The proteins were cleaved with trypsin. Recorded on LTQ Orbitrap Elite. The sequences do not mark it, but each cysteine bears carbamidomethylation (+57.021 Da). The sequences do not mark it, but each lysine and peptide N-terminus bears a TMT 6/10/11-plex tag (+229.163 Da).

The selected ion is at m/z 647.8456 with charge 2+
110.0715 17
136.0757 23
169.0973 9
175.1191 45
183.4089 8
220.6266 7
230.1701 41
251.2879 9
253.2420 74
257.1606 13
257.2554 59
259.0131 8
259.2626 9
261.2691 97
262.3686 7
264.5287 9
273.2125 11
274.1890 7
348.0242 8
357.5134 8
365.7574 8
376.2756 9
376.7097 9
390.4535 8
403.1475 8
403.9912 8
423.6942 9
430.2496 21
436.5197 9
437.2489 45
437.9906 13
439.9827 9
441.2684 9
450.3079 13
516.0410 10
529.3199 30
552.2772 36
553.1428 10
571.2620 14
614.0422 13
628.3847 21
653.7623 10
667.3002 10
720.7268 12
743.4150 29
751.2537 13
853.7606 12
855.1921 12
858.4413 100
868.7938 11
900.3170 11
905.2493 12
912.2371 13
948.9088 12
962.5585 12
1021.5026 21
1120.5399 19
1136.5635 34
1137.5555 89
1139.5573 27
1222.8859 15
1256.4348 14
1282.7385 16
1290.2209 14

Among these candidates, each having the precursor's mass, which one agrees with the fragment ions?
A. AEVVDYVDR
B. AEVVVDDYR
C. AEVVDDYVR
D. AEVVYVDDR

Candidate C, AEVVDDYVR. Matches (b and y ions) = 7 for A, 5 for B, 11 for C and 5 for D.

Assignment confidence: confident, 99%
Fragment matches: 858.44 (b6) | 437.25 (y3) | 175.12 (y1) | 230.17 (tag ion) | 552.28 (y4) | 529.32 (b3) | 743.42 (b5) | 136.08 (Imm-Y) | 430.25 (b2) | 1021.50 (b7) | 628.38 (b4) | 257.16 (y2-NH3) | 273.21 (a1) | 667.30 (y5) | 274.19 (y2)